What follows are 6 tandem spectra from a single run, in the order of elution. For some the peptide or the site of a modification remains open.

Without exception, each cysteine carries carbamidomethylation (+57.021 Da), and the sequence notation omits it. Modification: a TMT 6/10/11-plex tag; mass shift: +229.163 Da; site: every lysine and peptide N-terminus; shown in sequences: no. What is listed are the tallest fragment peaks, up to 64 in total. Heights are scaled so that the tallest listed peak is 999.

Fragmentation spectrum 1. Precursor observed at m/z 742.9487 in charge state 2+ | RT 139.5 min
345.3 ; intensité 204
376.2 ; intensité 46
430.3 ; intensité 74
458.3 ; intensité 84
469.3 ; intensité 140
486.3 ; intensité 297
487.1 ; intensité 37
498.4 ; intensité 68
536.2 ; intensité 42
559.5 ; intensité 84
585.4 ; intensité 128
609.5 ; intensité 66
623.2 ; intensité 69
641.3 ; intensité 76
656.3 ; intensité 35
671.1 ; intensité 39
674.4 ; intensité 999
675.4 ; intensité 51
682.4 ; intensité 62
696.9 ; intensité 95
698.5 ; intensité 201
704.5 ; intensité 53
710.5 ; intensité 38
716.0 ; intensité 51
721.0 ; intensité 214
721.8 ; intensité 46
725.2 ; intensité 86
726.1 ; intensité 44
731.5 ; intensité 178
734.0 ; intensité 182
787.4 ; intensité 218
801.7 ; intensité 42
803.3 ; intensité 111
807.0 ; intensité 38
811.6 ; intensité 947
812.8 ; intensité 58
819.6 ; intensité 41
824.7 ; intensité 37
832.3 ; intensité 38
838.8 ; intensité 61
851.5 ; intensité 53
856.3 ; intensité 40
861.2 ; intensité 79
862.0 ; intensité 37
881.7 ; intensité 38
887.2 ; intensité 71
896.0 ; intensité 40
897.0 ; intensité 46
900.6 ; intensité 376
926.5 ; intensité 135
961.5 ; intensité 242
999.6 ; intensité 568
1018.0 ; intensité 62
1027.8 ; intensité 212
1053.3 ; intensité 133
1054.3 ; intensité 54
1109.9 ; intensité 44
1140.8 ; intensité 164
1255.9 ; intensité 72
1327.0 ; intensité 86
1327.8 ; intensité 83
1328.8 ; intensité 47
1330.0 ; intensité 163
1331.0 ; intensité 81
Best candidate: DITDILVPTLR 99%
Calculated monoisotopic mass: 1483.8813 Da
Intensity explained: 62%
Protein: Duf1000 Domain of Thioredoxin-Li 1 (PAPYR_4076, A0ABQ8UNG1)
Position in protein: 538-548
Residues the ladder does not order: P8-R11
What each peak is:
345.3 ; intensité 204 "b1"
376.2 ; intensité 46 "?"
430.3 ; intensité 74 "a2"
458.3 ; intensité 84 "b2"
469.3 ; intensité 140 "y4-NH3"
486.3 ; intensité 297 "y4"
487.1 ; intensité 37 "?"
498.4 ; intensité 68 "?"
536.2 ; intensité 42 "?"
559.5 ; intensité 84 "b3"
585.4 ; intensité 128 "y5"
609.5 ; intensité 66 "?"
623.2 ; intensité 69 "?"
641.3 ; intensité 76 "?"
656.3 ; intensité 35 "b4-H2O"
671.1 ; intensité 39 "?"
674.4 ; intensité 999 "b4"
675.4 ; intensité 51 "b4 M+1"
682.4 ; intensité 62 "?"
696.9 ; intensité 95 "?"
698.5 ; intensité 201 "y6"
704.5 ; intensité 53 "?"
710.5 ; intensité 38 "?"
716.0 ; intensité 51 "?"
721.0 ; intensité 214 "?"
721.8 ; intensité 46 "?"
725.2 ; intensité 86 "?"
726.1 ; intensité 44 "?"
731.5 ; intensité 178 "?"
734.0 ; intensité 182 "precursor-H2O^2+"
787.4 ; intensité 218 "b5"
801.7 ; intensité 42 "?"
803.3 ; intensité 111 "?"
807.0 ; intensité 38 "?"
811.6 ; intensité 947 "y7"
812.8 ; intensité 58 "y7 M+1"
819.6 ; intensité 41 "?"
824.7 ; intensité 37 "?"
832.3 ; intensité 38 "?"
838.8 ; intensité 61 "?"
851.5 ; intensité 53 "?"
856.3 ; intensité 40 "?"
861.2 ; intensité 79 "?"
862.0 ; intensité 37 "?"
881.7 ; intensité 38 "?"
887.2 ; intensité 71 "?"
896.0 ; intensité 40 "?"
897.0 ; intensité 46 "?"
900.6 ; intensité 376 "b6"
926.5 ; intensité 135 "y8"
961.5 ; intensité 242 "?"
999.6 ; intensité 568 "b7"
1018.0 ; intensité 62 "?"
1027.8 ; intensité 212 "y9"
1053.3 ; intensité 133 "?"
1054.3 ; intensité 54 "?"
1109.9 ; intensité 44 "?"
1140.8 ; intensité 164 "y10"
1255.9 ; intensité 72 "?"
1327.0 ; intensité 86 "?"
1327.8 ; intensité 83 "?"
1328.8 ; intensité 47 "?"
1330.0 ; intensité 163 "?"
1331.0 ; intensité 81 "?"

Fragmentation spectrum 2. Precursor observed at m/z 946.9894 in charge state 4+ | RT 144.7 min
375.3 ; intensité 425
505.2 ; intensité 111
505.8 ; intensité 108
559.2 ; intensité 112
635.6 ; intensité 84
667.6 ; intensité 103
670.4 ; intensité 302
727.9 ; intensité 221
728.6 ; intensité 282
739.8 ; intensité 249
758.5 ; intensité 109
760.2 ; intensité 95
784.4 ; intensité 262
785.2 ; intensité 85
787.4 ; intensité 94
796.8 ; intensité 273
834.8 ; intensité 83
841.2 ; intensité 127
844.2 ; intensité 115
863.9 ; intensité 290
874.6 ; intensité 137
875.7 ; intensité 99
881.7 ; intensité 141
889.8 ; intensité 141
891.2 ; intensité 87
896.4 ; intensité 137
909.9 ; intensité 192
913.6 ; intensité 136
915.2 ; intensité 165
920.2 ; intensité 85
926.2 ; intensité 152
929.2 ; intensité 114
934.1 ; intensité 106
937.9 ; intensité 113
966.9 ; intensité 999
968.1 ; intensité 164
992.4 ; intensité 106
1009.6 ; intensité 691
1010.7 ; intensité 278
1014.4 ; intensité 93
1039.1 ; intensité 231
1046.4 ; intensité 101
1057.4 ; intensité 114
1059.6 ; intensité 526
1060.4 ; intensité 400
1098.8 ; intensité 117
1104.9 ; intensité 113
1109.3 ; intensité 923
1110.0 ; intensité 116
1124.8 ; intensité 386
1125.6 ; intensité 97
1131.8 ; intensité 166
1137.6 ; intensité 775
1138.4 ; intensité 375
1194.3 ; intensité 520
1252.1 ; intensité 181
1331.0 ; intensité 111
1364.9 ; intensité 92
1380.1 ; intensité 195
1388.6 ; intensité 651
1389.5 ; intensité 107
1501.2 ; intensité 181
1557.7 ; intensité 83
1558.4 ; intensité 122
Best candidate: AAPQIGQPETDHLCALWVGLDSADPQNPVVSLR at M+1 90%
Calculated monoisotopic mass: 3782.9253 Da
Intensity explained: 51%
Protein: DNA double-strand break repair Rad50 ATPase (PAPYR_7338, A0ABQ8UHA0)
Position in protein: 510-542
Residues the ladder does not order: A1-C14, A15-L16, S22-A23, P25-N27, P28-V30, S31-R33
What each peak is:
375.3 ; intensité 425 "y3"
505.2 ; intensité 111 "?"
505.8 ; intensité 108 "?"
559.2 ; intensité 112 "?"
635.6 ; intensité 84 "?"
667.6 ; intensité 103 "?"
670.4 ; intensité 302 "y6"
727.9 ; intensité 221 "?"
728.6 ; intensité 282 "?"
739.8 ; intensité 249 "?"
758.5 ; intensité 109 "?"
760.2 ; intensité 95 "?"
784.4 ; intensité 262 "y7 or y15^2+"
785.2 ; intensité 85 "?"
787.4 ; intensité 94 "?"
796.8 ; intensité 273 "?"
834.8 ; intensité 83 "?"
841.2 ; intensité 127 "?"
844.2 ; intensité 115 "?"
863.9 ; intensité 290 "?"
874.6 ; intensité 137 "b14^2+"
875.7 ; intensité 99 "?"
881.7 ; intensité 141 "?"
889.8 ; intensité 141 "?"
891.2 ; intensité 87 "?"
896.4 ; intensité 137 "?"
909.9 ; intensité 192 "?"
913.6 ; intensité 136 "?"
915.2 ; intensité 165 "?"
920.2 ; intensité 85 "?"
926.2 ; intensité 152 "?"
929.2 ; intensité 114 "?"
934.1 ; intensité 106 "?"
937.9 ; intensité 113 "?"
966.9 ; intensité 999 "b16^2+"
968.1 ; intensité 164 "?"
992.4 ; intensité 106 "?"
1009.6 ; intensité 691 "y9"
1010.7 ; intensité 278 "y9 M+1"
1014.4 ; intensité 93 "?"
1039.1 ; intensité 231 "?"
1046.4 ; intensité 101 "?"
1057.4 ; intensité 114 "?"
1059.6 ; intensité 526 "b17^2+"
1060.4 ; intensité 400 "?"
1098.8 ; intensité 117 "?"
1104.9 ; intensité 113 "?"
1109.3 ; intensité 923 "b18^2+"
1110.0 ; intensité 116 "?"
1124.8 ; intensité 386 "y10"
1125.6 ; intensité 97 "y10 M+1"
1131.8 ; intensité 166 "?"
1137.6 ; intensité 775 "b19^2+"
1138.4 ; intensité 375 "?"
1194.3 ; intensité 520 "b20^2+"
1252.1 ; intensité 181 "b21^2+"
1331.0 ; intensité 111 "b23^2+"
1364.9 ; intensité 92 "?"
1380.1 ; intensité 195 "?"
1388.6 ; intensité 651 "b24^2+"
1389.5 ; intensité 107 "?"
1501.2 ; intensité 181 "?"
1557.7 ; intensité 83 "b27^2+"
1558.4 ; intensité 122 "?"

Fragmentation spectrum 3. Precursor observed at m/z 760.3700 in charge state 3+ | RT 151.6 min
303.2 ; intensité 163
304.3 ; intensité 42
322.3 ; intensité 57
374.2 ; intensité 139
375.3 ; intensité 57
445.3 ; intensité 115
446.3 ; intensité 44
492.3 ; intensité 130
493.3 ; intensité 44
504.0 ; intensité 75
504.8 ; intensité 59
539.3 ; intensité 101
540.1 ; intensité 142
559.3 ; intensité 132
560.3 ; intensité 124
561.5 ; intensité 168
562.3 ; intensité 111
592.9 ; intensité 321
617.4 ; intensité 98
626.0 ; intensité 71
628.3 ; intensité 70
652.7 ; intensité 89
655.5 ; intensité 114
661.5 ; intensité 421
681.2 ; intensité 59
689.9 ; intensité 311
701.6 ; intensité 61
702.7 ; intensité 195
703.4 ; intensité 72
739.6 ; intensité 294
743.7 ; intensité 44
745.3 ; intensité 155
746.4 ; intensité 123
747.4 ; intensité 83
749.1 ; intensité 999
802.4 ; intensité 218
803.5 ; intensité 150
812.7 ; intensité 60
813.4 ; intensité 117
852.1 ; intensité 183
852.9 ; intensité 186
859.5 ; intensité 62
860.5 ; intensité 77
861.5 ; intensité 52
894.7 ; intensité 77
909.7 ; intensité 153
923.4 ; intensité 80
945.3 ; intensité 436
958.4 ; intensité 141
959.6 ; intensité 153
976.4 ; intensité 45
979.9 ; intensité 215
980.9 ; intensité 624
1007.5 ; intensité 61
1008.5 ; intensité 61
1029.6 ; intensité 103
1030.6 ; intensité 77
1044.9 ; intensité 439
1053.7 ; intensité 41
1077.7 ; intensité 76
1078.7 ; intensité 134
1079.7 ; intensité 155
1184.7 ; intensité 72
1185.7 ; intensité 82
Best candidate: DTNGAGDN(deam)FQAGVFYGLFR 40%; else DTNGAGDNFQ(deam)AGVFYGLFR 15%; else DTN(deam)GAGDNFQAGVFYGLFR 10%
Positional isomers that this scan does not fully resolve.
What each peak is for the first candidate:
303.2 ; intensité 163 "?"
304.3 ; intensité 42 "?"
322.3 ; intensité 57 "y2"
374.2 ; intensité 139 "?"
375.3 ; intensité 57 "?"
445.3 ; intensité 115 "?"
446.3 ; intensité 44 "?"
492.3 ; intensité 130 "y4"
493.3 ; intensité 44 "y4 M+1"
504.0 ; intensité 75 "?"
504.8 ; intensité 59 "?"
539.3 ; intensité 101 "?"
540.1 ; intensité 142 "?"
559.3 ; intensité 132 "?"
560.3 ; intensité 124 "?"
561.5 ; intensité 168 "?"
562.3 ; intensité 111 "?"
592.9 ; intensité 321 "?"
617.4 ; intensité 98 "b4"
626.0 ; intensité 71 "b10^2+"
628.3 ; intensité 70 "?"
652.7 ; intensité 89 "y11^2+ or b11-H2O^2+"
655.5 ; intensité 114 "y5"
661.5 ; intensité 421 "b11^2+"
681.2 ; intensité 59 "?"
689.9 ; intensité 311 "b12^2+"
701.6 ; intensité 61 "?"
702.7 ; intensité 195 "?"
703.4 ; intensité 72 "?"
739.6 ; intensité 294 "b13^2+"
743.7 ; intensité 44 "?"
745.3 ; intensité 155 "b6"
746.4 ; intensité 123 "?"
747.4 ; intensité 83 "?"
749.1 ; intensité 999 "?"
802.4 ; intensité 218 "y6"
803.5 ; intensité 150 "?"
812.7 ; intensité 60 "?"
813.4 ; intensité 117 "b14^2+"
852.1 ; intensité 183 "?"
852.9 ; intensité 186 "?"
859.5 ; intensité 62 "?"
860.5 ; intensité 77 "?"
861.5 ; intensité 52 "?"
894.7 ; intensité 77 "?"
909.7 ; intensité 153 "?"
923.4 ; intensité 80 "b16^2+"
945.3 ; intensité 436 "?"
958.4 ; intensité 141 "y8"
959.6 ; intensité 153 "?"
976.4 ; intensité 45 "?"
979.9 ; intensité 215 "b17^2+"
980.9 ; intensité 624 "?"
1007.5 ; intensité 61 "?"
1008.5 ; intensité 61 "?"
1029.6 ; intensité 103 "y9"
1030.6 ; intensité 77 "y9 M+1"
1044.9 ; intensité 439 "?"
1053.7 ; intensité 41 "?"
1077.7 ; intensité 76 "?"
1078.7 ; intensité 134 "?"
1079.7 ; intensité 155 "?"
1184.7 ; intensité 72 "?"
1185.7 ; intensité 82 "?"

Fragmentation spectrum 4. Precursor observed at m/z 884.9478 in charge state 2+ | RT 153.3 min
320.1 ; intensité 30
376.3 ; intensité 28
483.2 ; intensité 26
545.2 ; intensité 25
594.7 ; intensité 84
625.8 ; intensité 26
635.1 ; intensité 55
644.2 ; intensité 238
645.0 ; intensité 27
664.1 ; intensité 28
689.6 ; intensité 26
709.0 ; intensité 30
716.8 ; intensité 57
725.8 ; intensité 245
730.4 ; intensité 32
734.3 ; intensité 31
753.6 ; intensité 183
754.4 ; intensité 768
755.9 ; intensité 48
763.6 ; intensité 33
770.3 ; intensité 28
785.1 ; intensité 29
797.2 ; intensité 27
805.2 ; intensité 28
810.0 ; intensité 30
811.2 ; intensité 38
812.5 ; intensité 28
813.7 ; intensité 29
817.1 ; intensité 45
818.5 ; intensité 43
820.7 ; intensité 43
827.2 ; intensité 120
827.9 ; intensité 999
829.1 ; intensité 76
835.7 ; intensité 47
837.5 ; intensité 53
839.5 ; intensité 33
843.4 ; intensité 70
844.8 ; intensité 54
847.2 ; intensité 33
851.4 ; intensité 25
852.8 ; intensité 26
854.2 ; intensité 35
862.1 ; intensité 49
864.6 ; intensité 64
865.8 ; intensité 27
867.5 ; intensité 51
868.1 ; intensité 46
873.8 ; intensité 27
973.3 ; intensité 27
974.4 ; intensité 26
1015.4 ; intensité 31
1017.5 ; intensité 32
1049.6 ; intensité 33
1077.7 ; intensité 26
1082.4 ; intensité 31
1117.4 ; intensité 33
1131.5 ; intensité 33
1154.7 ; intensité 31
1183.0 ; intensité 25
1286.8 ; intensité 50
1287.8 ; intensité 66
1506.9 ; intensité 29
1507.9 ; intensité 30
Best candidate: IEEELGSEAVYGFP 85%
Calculated monoisotopic mass: 1767.8770 Da
Intensity explained: 6%
Protein: phosphopyruvate hydratase (PAPYR_1396, A0SNX4)
Position in protein: 417-430
Residues the ladder does not order: I1-E4, G6-V10, F13-P14
What each peak is:
320.1 ; intensité 30 "y3"
376.3 ; intensité 28 "?"
483.2 ; intensité 26 "y4"
545.2 ; intensité 25 "?"
594.7 ; intensité 84 "?"
625.8 ; intensité 26 "?"
635.1 ; intensité 55 "?"
644.2 ; intensité 238 "?"
645.0 ; intensité 27 "?"
664.1 ; intensité 28 "?"
689.6 ; intensité 26 "?"
709.0 ; intensité 30 "?"
716.8 ; intensité 57 "?"
725.8 ; intensité 245 "?"
730.4 ; intensité 32 "b4"
734.3 ; intensité 31 "?"
753.6 ; intensité 183 "?"
754.4 ; intensité 768 "?"
755.9 ; intensité 48 "?"
763.6 ; intensité 33 "?"
770.3 ; intensité 28 "?"
785.1 ; intensité 29 "?"
797.2 ; intensité 27 "?"
805.2 ; intensité 28 "?"
810.0 ; intensité 30 "?"
811.2 ; intensité 38 "?"
812.5 ; intensité 28 "?"
813.7 ; intensité 29 "?"
817.1 ; intensité 45 "?"
818.5 ; intensité 43 "?"
820.7 ; intensité 43 "?"
827.2 ; intensité 120 "?"
827.9 ; intensité 999 "?"
829.1 ; intensité 76 "?"
835.7 ; intensité 47 "?"
837.5 ; intensité 53 "?"
839.5 ; intensité 33 "?"
843.4 ; intensité 70 "b5"
844.8 ; intensité 54 "?"
847.2 ; intensité 33 "?"
851.4 ; intensité 25 "y8-H2O"
852.8 ; intensité 26 "?"
854.2 ; intensité 35 "?"
862.1 ; intensité 49 "?"
864.6 ; intensité 64 "?"
865.8 ; intensité 27 "?"
867.5 ; intensité 51 "?"
868.1 ; intensité 46 "?"
873.8 ; intensité 27 "?"
973.3 ; intensité 27 "?"
974.4 ; intensité 26 "?"
1015.4 ; intensité 31 "?"
1017.5 ; intensité 32 "?"
1049.6 ; intensité 33 "?"
1077.7 ; intensité 26 "?"
1082.4 ; intensité 31 "?"
1117.4 ; intensité 33 "?"
1131.5 ; intensité 33 "?"
1154.7 ; intensité 31 "?"
1183.0 ; intensité 25 "?"
1286.8 ; intensité 50 "b10"
1287.8 ; intensité 66 "?"
1506.9 ; intensité 29 "b12"
1507.9 ; intensité 30 "b12 M+1"

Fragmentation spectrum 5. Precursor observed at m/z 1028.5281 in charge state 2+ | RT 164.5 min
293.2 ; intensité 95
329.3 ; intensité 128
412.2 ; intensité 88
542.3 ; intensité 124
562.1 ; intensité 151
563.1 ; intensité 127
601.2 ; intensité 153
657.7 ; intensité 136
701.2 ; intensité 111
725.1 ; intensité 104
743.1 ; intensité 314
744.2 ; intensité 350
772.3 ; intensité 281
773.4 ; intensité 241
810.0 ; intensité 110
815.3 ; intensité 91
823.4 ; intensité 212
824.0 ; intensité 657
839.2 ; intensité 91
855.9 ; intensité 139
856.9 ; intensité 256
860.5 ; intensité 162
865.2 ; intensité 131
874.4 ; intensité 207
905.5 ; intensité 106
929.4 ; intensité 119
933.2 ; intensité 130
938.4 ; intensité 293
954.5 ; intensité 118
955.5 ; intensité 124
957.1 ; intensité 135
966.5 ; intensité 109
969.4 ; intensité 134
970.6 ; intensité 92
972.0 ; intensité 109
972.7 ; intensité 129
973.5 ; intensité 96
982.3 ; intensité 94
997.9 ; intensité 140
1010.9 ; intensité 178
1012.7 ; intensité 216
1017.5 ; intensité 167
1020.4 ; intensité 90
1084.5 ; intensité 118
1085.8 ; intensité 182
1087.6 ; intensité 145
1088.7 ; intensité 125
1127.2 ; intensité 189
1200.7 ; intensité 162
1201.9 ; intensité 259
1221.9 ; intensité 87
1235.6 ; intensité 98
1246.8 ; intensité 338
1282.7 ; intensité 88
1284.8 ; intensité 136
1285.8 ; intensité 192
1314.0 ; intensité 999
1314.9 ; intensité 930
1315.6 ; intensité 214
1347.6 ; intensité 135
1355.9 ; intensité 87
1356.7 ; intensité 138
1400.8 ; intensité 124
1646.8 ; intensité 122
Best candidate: VTAEAASLDLISNMTQY 99%
Calculated monoisotopic mass: 2055.0397 Da
Intensity explained: 37%
Protein: COP9 signalosome complex subunit 8 (PAPYR_8876, A0ABQ8UD86)
Position in protein: 178-194
Residues the ladder does not order: T2-A5, S7-L8, M14-Y17
What each peak is:
293.2 ; intensité 95 "y2-NH3"
329.3 ; intensité 128 "b1"
412.2 ; intensité 88 "?"
542.3 ; intensité 124 "y4"
562.1 ; intensité 151 "?"
563.1 ; intensité 127 "?"
601.2 ; intensité 153 "?"
657.7 ; intensité 136 "?"
701.2 ; intensité 111 "b5"
725.1 ; intensité 104 "?"
743.1 ; intensité 314 "y6"
744.2 ; intensité 350 "?"
772.3 ; intensité 281 "b6"
773.4 ; intensité 241 "?"
810.0 ; intensité 110 "?"
815.3 ; intensité 91 "?"
823.4 ; intensité 212 "?"
824.0 ; intensité 657 "?"
839.2 ; intensité 91 "?"
855.9 ; intensité 139 "?"
856.9 ; intensité 256 "?"
860.5 ; intensité 162 "?"
865.2 ; intensité 131 "?"
874.4 ; intensité 207 "?"
905.5 ; intensité 106 "?"
929.4 ; intensité 119 "?"
933.2 ; intensité 130 "?"
938.4 ; intensité 293 "?"
954.5 ; intensité 118 "b8-H2O"
955.5 ; intensité 124 "?"
957.1 ; intensité 135 "?"
966.5 ; intensité 109 "?"
969.4 ; intensité 134 "y8"
970.6 ; intensité 92 "y8 M+1"
972.0 ; intensité 109 "?"
972.7 ; intensité 129 "b8"
973.5 ; intensité 96 "b8 M+1"
982.3 ; intensité 94 "?"
997.9 ; intensité 140 "?"
1010.9 ; intensité 178 "?"
1012.7 ; intensité 216 "?"
1017.5 ; intensité 167 "?"
1020.4 ; intensité 90 "?"
1084.5 ; intensité 118 "y9"
1085.8 ; intensité 182 "?"
1087.6 ; intensité 145 "b9"
1088.7 ; intensité 125 "b9 M+1"
1127.2 ; intensité 189 "?"
1200.7 ; intensité 162 "b10"
1201.9 ; intensité 259 "?"
1221.9 ; intensité 87 "?"
1235.6 ; intensité 98 "?"
1246.8 ; intensité 338 "?"
1282.7 ; intensité 88 "?"
1284.8 ; intensité 136 "y11"
1285.8 ; intensité 192 "?"
1314.0 ; intensité 999 "b11"
1314.9 ; intensité 930 "b11 M+1"
1315.6 ; intensité 214 "?"
1347.6 ; intensité 135 "?"
1355.9 ; intensité 87 "y12"
1356.7 ; intensité 138 "?"
1400.8 ; intensité 124 "b12"
1646.8 ; intensité 122 "?"

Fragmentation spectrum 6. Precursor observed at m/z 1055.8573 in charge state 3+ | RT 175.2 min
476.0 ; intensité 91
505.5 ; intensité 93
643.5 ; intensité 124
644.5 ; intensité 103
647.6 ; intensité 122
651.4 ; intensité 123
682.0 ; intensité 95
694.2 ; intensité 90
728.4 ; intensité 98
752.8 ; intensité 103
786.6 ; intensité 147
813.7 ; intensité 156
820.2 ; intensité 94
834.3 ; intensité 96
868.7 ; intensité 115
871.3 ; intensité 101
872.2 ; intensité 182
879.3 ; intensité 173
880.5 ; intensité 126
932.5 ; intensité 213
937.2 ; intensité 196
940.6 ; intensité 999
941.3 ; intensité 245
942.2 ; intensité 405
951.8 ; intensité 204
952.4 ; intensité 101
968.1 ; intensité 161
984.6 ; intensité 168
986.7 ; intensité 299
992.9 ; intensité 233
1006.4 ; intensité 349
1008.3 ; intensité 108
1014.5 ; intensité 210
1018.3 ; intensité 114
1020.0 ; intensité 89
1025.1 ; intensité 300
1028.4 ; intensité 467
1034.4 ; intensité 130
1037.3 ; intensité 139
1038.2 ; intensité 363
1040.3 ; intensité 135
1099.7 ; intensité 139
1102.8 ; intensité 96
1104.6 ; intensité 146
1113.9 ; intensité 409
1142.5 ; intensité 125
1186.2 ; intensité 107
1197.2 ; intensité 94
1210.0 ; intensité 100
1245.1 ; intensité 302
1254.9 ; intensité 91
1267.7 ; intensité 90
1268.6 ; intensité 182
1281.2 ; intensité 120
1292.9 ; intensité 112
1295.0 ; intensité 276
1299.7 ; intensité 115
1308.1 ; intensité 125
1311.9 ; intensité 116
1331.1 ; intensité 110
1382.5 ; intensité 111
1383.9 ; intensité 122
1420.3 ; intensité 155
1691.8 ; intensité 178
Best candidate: N(deam)GDIFYPPEFAQDFPVAM(ox)EFVEK 60%
What each peak is:
476.0 ; intensité 91 "?"
505.5 ; intensité 93 "y2"
643.5 ; intensité 124 "?"
644.5 ; intensité 103 "?"
647.6 ; intensité 122 "?"
651.4 ; intensité 123 "?"
682.0 ; intensité 95 "?"
694.2 ; intensité 90 "?"
728.4 ; intensité 98 "?"
752.8 ; intensité 103 "?"
786.6 ; intensité 147 "?"
813.7 ; intensité 156 "?"
820.2 ; intensité 94 "?"
834.3 ; intensité 96 "?"
868.7 ; intensité 115 "?"
871.3 ; intensité 101 "?"
872.2 ; intensité 182 "?"
879.3 ; intensité 173 "?"
880.5 ; intensité 126 "?"
932.5 ; intensité 213 "?"
937.2 ; intensité 196 "?"
940.6 ; intensité 999 "b6"
941.3 ; intensité 245 "?"
942.2 ; intensité 405 "?"
951.8 ; intensité 204 "?"
952.4 ; intensité 101 "y14^2+"
968.1 ; intensité 161 "?"
984.6 ; intensité 168 "?"
986.7 ; intensité 299 "?"
992.9 ; intensité 233 "?"
1006.4 ; intensité 349 "?"
1008.3 ; intensité 108 "?"
1014.5 ; intensité 210 "?"
1018.3 ; intensité 114 "?"
1020.0 ; intensité 89 "?"
1025.1 ; intensité 300 "?"
1028.4 ; intensité 467 "?"
1034.4 ; intensité 130 "b16^2+"
1037.3 ; intensité 139 "b7"
1038.2 ; intensité 363 "?"
1040.3 ; intensité 135 "?"
1099.7 ; intensité 139 "?"
1102.8 ; intensité 96 "?"
1104.6 ; intensité 146 "?"
1113.9 ; intensité 409 "y17^2+"
1142.5 ; intensité 125 "?"
1186.2 ; intensité 107 "?"
1197.2 ; intensité 94 "?"
1210.0 ; intensité 100 "?"
1245.1 ; intensité 302 "?"
1254.9 ; intensité 91 "?"
1267.7 ; intensité 90 "?"
1268.6 ; intensité 182 "y19^2+"
1281.2 ; intensité 120 "?"
1292.9 ; intensité 112 "?"
1295.0 ; intensité 276 "?"
1299.7 ; intensité 115 "?"
1308.1 ; intensité 125 "?"
1311.9 ; intensité 116 "?"
1331.1 ; intensité 110 "b21^2+"
1382.5 ; intensité 111 "?"
1383.9 ; intensité 122 "?"
1420.3 ; intensité 155 "?"
1691.8 ; intensité 178 "?"

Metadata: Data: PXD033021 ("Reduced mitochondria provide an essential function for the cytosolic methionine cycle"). The sample is from Paratrimastix pyriformis. Experimental condition: material: cells; tmt channels: differential centrifugation subcellular fractions (LOPIT). Digestion of the proteins employed trypsin. Recorded with CID fragmentation (instrument: Orbitrap Fusion). Fragment masses are of low resolution, good to about 0.5 m/z.